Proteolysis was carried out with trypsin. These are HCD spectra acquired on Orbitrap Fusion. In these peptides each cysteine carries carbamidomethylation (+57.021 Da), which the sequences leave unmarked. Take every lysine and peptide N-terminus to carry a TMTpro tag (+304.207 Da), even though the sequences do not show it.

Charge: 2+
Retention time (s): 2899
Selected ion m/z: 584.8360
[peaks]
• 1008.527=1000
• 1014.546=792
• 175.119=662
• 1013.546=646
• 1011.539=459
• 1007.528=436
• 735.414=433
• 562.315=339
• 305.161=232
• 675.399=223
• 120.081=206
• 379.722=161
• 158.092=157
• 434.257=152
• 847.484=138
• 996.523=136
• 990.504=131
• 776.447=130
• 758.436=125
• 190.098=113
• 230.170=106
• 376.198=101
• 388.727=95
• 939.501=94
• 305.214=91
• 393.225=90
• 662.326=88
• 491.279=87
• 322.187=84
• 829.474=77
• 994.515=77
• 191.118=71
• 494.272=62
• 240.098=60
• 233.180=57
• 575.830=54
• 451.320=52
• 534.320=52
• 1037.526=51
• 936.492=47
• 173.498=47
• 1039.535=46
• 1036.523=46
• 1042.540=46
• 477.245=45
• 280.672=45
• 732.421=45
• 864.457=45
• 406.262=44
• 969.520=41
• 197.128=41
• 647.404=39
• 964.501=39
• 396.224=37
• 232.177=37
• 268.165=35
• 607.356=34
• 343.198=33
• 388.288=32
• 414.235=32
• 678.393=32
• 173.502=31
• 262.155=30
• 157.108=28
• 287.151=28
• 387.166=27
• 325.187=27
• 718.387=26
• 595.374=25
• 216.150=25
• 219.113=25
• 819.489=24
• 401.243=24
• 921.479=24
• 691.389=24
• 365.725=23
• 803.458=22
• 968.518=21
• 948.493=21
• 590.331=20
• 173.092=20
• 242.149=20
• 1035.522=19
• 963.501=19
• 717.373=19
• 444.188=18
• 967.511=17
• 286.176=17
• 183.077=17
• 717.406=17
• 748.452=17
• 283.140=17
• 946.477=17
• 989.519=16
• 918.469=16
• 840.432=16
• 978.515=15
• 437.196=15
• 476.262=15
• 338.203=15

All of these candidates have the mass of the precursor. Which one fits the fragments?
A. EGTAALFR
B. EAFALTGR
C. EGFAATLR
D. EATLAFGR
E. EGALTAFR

Answer E: EGALTAFR. The b and y ion matches total 7 for A, 3 for B, 5 for C, 3 for D and 13 for E.

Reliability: 0.99
Peaks accounted for: 120.081 immonium F | 157.108 y1-18 | 158.092 y1-17 | 175.119 y1 | 242.149 internal GAL | 268.165 internal ALT-18 | 286.176 internal ALT | 305.161 y2-17 | 305.214 intact tag | 322.187 y2 | 343.198 internal GALT | 376.198 y3-17 | 393.225 y3 | 406.262 a1 | 434.257 b1 | 476.262 y4-18 | 477.245 y4-17 | 491.279 b2 | 494.272 y4 | 534.320 a3 | 562.315 b3 | 575.830 parent-18^2 | 590.331 y5-17 | 607.356 y5 | 647.404 a4 | 675.399 b4 | 678.393 y6 | 717.406 y7-18 | 718.387 y7-17 | 735.414 y7 | 748.452 a5 | 758.436 b5-18 | 776.447 b5 | 819.489 a6 | 829.474 b6-18 | 847.484 b6